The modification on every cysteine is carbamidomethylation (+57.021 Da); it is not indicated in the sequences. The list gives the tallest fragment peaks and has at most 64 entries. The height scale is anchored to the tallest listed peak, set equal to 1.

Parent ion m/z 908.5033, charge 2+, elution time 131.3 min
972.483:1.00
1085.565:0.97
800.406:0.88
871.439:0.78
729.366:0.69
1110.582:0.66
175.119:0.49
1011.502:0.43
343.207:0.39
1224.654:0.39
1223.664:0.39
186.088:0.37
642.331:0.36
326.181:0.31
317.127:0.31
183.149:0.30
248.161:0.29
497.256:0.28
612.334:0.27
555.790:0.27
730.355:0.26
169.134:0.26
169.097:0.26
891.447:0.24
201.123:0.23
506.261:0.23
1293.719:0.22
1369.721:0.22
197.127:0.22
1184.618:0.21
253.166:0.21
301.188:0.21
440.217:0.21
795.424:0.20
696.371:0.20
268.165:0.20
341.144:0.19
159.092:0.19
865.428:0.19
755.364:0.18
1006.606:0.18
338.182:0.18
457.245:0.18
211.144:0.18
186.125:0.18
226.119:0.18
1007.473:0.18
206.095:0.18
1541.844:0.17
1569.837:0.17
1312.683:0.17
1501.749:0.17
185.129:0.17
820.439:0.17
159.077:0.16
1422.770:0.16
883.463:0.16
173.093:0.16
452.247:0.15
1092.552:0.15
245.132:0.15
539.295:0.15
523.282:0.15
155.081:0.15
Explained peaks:
248.161	y2
506.261	y5-NH3
1293.719	b13
253.166	b2-NH3
1006.606	b10
452.247	y4
539.295	b5
Plausible peptides:
1. IRPGDILGALTGEAGFTK - 90%
Chemical formula: C81H134N22O25 | Calculated monoisotopic mass: 1814.9890 Da | Matched intensity: 8% | Bonds covered: 5 of 17 | Source protein: ATP-dependent RNA helicase, specific for 23S rRNA (dbpA, Q1LCI3) | Location: 401-418 | Protein's organism: Cupriavidus metallidurans | Neutral mass: 1814.992 Da
Probably co-isolated: AGVKPDQVSEVIMGQVLTAASGQNPAR/3 at m/z 908.48, with y1 175.119, y3 343.207, y6 642.331, b7 696.371, y7 729.366, y8 800.406, y9 871.439, y10 972.483, y11 1085.565, b11 1110.582, b12 1223.664, y14 1369.721

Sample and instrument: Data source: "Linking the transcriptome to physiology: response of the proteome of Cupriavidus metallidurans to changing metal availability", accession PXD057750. The sample was sourced from Cupriavidus metallidurans CH34. Conditions of this sample: medium: Tris-buffered mineral salt medium with sodium gluconate. The peptides result from digestion with trypsin. The instrument in this experiment was Orbitrap Exploris 480; ions were fragmented by HCD.